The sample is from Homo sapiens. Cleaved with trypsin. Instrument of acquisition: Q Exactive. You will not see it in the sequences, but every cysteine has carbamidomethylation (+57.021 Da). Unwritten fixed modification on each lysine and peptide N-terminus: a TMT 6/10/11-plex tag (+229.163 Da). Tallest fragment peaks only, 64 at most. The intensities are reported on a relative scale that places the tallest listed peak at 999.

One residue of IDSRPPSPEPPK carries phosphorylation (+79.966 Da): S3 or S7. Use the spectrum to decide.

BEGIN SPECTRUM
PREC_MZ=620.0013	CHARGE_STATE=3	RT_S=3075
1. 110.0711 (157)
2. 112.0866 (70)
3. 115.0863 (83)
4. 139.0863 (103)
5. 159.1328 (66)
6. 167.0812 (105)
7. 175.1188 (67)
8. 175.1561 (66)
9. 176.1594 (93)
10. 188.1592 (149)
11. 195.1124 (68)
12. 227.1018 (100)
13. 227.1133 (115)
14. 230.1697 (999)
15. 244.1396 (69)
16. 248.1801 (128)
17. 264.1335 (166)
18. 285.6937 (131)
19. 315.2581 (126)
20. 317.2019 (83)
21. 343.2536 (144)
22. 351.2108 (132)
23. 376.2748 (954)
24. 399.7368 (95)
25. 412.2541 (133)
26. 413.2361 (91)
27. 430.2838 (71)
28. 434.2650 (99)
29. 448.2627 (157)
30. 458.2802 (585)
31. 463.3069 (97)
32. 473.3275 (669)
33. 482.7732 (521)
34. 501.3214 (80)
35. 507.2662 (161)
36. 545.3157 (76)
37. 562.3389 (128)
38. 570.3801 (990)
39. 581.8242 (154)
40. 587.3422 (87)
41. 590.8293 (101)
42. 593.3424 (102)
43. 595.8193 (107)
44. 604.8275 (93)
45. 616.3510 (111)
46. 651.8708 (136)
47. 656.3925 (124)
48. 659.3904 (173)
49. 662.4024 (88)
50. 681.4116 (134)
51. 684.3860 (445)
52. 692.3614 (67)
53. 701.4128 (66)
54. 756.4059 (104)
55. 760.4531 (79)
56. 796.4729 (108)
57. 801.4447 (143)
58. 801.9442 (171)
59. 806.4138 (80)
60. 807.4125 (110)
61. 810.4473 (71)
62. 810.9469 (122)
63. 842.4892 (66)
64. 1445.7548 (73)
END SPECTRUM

Supporting ion data: b4++ at 351.2108, b5++ at 399.7368 and b6++ at 448.2627. Fit: S7, not S3. The modified residue is S7: IDSRPPS(+79.97)PEPPK.

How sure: 99%
Identified fragments: 112.0866 -> Imm-R-NH3; 195.1124 -> internal-PP; 227.1018 -> internal-PE; 230.1697 -> whole tag; 244.1396 -> internal-SR; 285.6937 -> y3++; 315.2581 -> a1+; 343.2536 -> b1+; 351.2108 -> b4++; 376.2748 -> y1+; 399.7368 -> b5++; 430.2838 -> a2+; 448.2627 -> b6++; 458.2802 -> b2+; 473.3275 -> y2+; 482.7732 -> b7-H3PO4++; 545.3157 -> b3+; 570.3801 -> y3+; 587.3422 -> prec-H3PO4+++; 595.8193 -> b9-H3PO4++; 651.8708 -> y10-H3PO4++; 681.4116 -> y4-H2O+; 684.3860 -> b4-NH3+; 701.4128 -> b4+; 796.4729 -> y5+